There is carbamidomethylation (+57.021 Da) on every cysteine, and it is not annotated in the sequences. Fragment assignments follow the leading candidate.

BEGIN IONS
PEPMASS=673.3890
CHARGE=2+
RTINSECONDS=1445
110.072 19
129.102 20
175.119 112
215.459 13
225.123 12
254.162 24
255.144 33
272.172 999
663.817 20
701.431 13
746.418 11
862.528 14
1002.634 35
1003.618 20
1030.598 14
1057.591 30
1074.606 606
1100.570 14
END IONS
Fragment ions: y2 (272.172), b10 (1074.606), y1 (175.119), y2-NH3 (255.144), b10-NH3 (1057.591), y2-H2O (254.162), immonium H (110.072), b8 (862.528), b7-NH3 (746.418)
Proposed sequence: LRVHGTVVPDPR
Reliability: 0.90
Modified residues: none
Calculated monoisotopic mass: 1344.7626 Da
Precursor error: +0.6 ppm
Share of listed intensity explained: 92%
From protein: Probable allantoicase (alc, Q0RQQ6)

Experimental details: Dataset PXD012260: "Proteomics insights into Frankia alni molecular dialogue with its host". Species sampled: Frankia alni ACN14a. The sample: strain: ACN14a. Protein cleavage by trypsin. Spectrometer: Q Exactive.